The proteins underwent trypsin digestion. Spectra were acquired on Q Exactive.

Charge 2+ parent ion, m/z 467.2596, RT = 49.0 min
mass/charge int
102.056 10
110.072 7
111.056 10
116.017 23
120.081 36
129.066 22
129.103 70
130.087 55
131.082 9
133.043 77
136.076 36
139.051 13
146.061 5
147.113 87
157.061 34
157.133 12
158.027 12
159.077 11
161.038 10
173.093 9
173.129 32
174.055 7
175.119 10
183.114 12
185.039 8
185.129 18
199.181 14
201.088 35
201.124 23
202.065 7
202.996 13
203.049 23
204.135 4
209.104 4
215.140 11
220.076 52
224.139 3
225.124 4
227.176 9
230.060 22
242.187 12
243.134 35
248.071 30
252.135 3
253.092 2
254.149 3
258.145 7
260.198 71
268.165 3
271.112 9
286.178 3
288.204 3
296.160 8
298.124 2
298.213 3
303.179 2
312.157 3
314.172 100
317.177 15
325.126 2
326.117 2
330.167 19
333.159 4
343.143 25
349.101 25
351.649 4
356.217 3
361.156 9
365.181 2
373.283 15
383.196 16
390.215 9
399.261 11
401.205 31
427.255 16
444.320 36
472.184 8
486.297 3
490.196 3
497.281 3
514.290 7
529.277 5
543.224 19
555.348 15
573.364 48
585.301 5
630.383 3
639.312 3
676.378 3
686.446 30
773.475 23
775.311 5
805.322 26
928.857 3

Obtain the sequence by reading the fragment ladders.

A precursor at m/z 467.2596 with charge 2+ means a neutral mass of 932.505 Da.

Reading from the C-terminal end, the y series starts at water plus a proton (19.018):
y1 147.113: +128.095 = K
y2 260.198: +113.085 = L/I
y3 373.283: +113.085 = L/I
y4 444.320: +71.037 = A
y5 573.364: +129.044 = E
y6 686.446: +113.082 = L/I
y7 773.475: +87.029 = S
Delta mass, final y ion to intact peptide (MH+): 160.04 = C(+57.02)

b ladder, starting at 1.007 for a proton, read from the N-terminus:
b2 248.071: +247.064 = a mass that would fit C(+57.02) + S
b3 361.156: +113.085 = L/I
b4 490.196: +129.040 = E

The matching peptide is C(+57.02)SIEALLK; 932.500 Da is its calculated mass. Caveat: nothing in these steps tells L from I.

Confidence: high, 99%
Interpreted peaks: internal-IEA 314.172 | y(1) 147.113 | a(1) 133.043 | y(2) 260.198 | y(1)-H2O 129.103 | y(1)-NH3 130.087 | a(2) 220.076 | y(5) 573.364 | y(4) 444.320 | internal-SIEA 401.205 | b(2) 248.071 | y(6) 686.446 | b(3)-H2O 343.143 | y(7) 773.475 | b(2)-H2O 230.060 | b(5)-H2O 543.224 | internal-SIE 330.167 | internal-IEAL 427.255 | y(5)-H2O 555.348 | y(3) 373.283 | y(2)-H2O 242.187 | imm. E 102.056 | b(3) 361.156 | b(4)-H2O 472.184 | internal-IEA-H2O 296.160 | a(3) 333.159 | internal-SIE-H2O 312.157 | internal-ALL 298.213 | b(4) 490.196